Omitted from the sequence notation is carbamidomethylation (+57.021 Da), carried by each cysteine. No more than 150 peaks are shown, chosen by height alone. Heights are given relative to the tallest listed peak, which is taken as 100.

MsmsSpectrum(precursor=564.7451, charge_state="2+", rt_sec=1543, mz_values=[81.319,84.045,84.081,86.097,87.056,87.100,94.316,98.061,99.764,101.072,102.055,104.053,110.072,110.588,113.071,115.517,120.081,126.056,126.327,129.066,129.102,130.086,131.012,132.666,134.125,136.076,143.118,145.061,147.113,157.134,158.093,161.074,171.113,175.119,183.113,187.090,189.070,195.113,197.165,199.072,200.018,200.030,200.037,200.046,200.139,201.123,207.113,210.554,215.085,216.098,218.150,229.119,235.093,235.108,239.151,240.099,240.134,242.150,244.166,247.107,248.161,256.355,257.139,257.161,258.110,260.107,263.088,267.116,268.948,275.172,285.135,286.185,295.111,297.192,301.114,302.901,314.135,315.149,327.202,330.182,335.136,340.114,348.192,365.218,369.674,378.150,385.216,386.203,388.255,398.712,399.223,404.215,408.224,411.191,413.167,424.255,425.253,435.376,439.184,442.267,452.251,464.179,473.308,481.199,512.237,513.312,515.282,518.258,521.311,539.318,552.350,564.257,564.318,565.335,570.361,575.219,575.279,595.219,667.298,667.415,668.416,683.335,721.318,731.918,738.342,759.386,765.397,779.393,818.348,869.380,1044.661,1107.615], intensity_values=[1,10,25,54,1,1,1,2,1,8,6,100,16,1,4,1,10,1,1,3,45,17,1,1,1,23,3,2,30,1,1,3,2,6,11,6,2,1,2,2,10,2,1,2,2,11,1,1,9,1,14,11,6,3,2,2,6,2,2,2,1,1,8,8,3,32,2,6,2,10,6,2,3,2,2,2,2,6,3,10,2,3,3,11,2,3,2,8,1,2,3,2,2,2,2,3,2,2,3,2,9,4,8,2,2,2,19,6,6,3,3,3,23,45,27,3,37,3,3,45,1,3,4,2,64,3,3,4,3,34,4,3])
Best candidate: AGMMYGNEQK
Chance of being right: 0.99
PTMs: none
Calculated mass: 1127.4740 Da
Error: +1.5 ppm
Intensity explained: 49%
Bonds covered: 8 of 9
Protein: Small ribosomal subunit protein uS3 (rpsC, A0A0B7H212)
Location: 206-215
Precursor neutral mass: 1127.476 Da
What each peak is:
| m/z | ion |
|---|---|
| 84.05 | imm E-H2O |
| 84.08 | imm K-NH3 |
| 87.06 | imm N |
| 101.07 | a2 |
| 102.06 | imm E |
| 104.05 | imm M |
| 129.07 | b2 |
| 129.10 | y1-H2O |
| 130.09 | y1-NH3 |
| 136.08 | imm Y |
| 147.11 | y1 |
| 161.07 | int. GM-CO |
| 189.07 | int. GM |
| 235.09 | int. MM-CO |
| 240.10 | int. EQ-H2O |
| 257.16 | y2-H2O |
| 258.11 | int. EQ |
| 260.11 | b3 |
| 263.09 | int. MM |
| 267.12 | int. MY-CO |
| 275.17 | y2 |
| 295.11 | int. MY |
| 301.11 | int. GNE |
| 335.14 | int. YGN |
| 369.67 | y6++ |
| 386.20 | y3-H2O |
| 404.22 | y3 |
| 464.18 | int. YGNE |
| 518.26 | y4 |
| 575.28 | y5 |
| 721.32 | y6-NH3 |
| 738.34 | y6 |
| 869.38 | y7 |

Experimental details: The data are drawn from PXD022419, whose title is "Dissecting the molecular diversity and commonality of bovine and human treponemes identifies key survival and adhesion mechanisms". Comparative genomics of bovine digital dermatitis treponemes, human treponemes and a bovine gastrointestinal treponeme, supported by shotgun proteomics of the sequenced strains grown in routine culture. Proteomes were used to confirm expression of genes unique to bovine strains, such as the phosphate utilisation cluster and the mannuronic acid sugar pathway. Conditions of this sample: organism: Treponema phagedenis; material: cell pellet. Digestion was done with trypsin. Measurements were performed with Q Exactive as the instrument.